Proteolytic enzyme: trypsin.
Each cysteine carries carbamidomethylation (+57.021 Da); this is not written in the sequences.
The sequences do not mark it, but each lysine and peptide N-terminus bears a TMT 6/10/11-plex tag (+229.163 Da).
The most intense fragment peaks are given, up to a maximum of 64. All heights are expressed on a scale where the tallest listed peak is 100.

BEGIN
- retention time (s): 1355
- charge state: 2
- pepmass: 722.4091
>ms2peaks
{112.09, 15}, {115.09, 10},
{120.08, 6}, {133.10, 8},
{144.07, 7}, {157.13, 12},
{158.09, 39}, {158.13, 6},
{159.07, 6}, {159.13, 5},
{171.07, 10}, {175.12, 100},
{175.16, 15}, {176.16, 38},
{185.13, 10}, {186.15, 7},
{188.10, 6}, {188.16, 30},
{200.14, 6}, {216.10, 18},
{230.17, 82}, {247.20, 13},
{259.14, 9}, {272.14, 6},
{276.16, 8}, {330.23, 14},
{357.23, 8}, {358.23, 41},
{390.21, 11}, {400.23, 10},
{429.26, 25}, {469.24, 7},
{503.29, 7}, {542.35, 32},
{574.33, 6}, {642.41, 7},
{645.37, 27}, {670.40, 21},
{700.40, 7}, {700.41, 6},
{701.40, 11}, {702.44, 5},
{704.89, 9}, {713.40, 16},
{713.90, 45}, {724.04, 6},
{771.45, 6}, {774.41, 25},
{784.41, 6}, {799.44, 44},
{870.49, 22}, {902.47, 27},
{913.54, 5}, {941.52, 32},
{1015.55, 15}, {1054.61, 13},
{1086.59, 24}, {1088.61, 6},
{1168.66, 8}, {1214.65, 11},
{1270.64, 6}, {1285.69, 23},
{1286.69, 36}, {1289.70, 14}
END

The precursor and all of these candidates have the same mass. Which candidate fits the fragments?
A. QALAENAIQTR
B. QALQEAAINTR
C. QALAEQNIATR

B (QALQEAAINTR). In terms of matched b and y ions, the counts are 9 for A, 19 for B and 11 for C.

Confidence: 99%
Annotated peaks: 112.09 = immonium R-17 | 157.13 = int AL-28 | 158.09 = y1-17 | 175.12 = y1 | 185.13 = int AL | 188.10 = int NT-28 | 216.10 = int NT | 230.17 = tag ion | 259.14 = y2-17 | 276.16 = y2 | 330.23 = a1 | 358.23 = b1 | 390.21 = y3 | 429.26 = b2 | 503.29 = y4 | 542.35 = b3 | 574.33 = y5 | 642.41 = a4 | 645.37 = y6 | 670.40 = b4 | 713.40 = precursor-18^2 | 713.90 = precursor-17^2 | 771.45 = a5 | 774.41 = y7 | 799.44 = b5 | 870.49 = b6 | 902.47 = y8 | 941.52 = b7 | 1015.55 = y9 | 1054.61 = b8 | 1086.59 = y10 | 1168.66 = b9